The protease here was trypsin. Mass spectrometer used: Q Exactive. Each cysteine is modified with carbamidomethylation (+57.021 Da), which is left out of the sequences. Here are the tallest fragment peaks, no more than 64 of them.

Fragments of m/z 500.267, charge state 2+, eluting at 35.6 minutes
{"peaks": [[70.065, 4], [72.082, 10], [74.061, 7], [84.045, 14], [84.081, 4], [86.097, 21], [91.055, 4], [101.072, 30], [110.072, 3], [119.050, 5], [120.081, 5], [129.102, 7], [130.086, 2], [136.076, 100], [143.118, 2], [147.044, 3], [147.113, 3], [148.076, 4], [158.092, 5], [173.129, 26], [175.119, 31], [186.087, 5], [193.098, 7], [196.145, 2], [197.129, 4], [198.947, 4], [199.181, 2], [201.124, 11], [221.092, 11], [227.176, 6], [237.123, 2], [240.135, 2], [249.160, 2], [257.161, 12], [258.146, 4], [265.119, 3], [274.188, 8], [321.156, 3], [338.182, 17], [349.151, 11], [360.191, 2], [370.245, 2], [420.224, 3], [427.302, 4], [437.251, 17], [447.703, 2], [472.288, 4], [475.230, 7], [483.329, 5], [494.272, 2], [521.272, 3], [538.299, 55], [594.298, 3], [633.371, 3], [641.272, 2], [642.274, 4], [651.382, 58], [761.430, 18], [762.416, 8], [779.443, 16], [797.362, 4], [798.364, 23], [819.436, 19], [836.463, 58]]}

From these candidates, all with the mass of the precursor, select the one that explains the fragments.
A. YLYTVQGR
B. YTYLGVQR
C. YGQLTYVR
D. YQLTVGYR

(C)
Count the b and y ions that match: 2 for A, 3 for B, 9 for C and 4 for D.

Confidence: confident
Matched peaks: {"72.08": "imm. V", "74.06": "imm. T", "84.05": "imm. Q-NH3", "86.10": "imm. L/I", "101.07": "imm. Q", "136.08": "imm. Y", "158.09": "y1-NH3", "175.12": "y1", "186.09": "GQ internal", "193.10": "a2", "221.09": "b2", "237.12": "TY-CO internal", "257.16": "y2-NH3", "265.12": "TY internal", "274.19": "y2", "321.16": "a3", "349.15": "b3", "420.22": "y3-NH3", "437.25": "y3", "521.27": "y4-NH3", "538.30": "y4", "633.37": "y5-H2O", "651.38": "y5", "761.43": "y6-H2O", "762.42": "y6-NH3", "779.44": "y6", "819.44": "y7-NH3", "836.46": "y7"}